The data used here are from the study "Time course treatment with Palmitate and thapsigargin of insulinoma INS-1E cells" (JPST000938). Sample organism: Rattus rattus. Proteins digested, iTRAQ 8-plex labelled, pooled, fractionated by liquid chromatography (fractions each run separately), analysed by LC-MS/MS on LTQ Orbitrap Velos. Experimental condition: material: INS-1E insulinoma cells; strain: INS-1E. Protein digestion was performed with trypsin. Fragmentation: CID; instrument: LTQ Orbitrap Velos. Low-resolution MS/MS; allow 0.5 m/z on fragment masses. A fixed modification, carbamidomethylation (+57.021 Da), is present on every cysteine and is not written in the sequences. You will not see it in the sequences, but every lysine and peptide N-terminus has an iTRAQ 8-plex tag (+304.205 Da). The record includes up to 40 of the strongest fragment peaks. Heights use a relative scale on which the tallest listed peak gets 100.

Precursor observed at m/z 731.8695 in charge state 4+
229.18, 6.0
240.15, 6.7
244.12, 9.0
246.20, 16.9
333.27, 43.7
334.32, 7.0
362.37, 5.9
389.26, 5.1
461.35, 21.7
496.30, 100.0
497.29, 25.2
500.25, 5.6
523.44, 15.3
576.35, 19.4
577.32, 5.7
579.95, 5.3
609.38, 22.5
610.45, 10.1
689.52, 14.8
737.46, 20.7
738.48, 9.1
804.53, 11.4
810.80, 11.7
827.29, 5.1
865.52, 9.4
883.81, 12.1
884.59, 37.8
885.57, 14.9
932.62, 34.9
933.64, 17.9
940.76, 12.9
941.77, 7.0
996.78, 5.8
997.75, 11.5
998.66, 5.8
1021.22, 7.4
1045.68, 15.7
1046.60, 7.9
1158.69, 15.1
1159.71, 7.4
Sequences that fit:
1. GVDLDQLLDM[Oxidation]SYEQLM[Oxidation]QLYSAR, 90%
Backbone bonds with an ion: 14 of 21; Measured neutral mass: 2923.449 Da; Order taken from the database: D9-L15, A21-R22
Fragment ions: 229.18 y(2)-NH3, 246.20 y(2), 333.27 y(3), 362.37 b(1), 461.35 b(2), 496.30 y(4), 497.29 y(4) iso1, 523.44 b(7) 2+, 576.35 b(3), 577.32 b(3) iso1, 579.95 b(8) 2+, 609.38 y(5), 610.45 y(5) iso1, 689.52 b(4), 737.46 y(6), 738.48 y(6) iso1, 804.53 b(5), 883.81 y(14) 2+, 884.59 y(7), 885.57 y(7) iso1, 932.62 b(6), 933.64 b(6) iso1, 940.76 y(15) 2+, 1021.22 b(15) 2+, 1045.68 b(7), 1046.60 b(7) iso1, 1158.69 b(8), 1159.71 b(8) iso1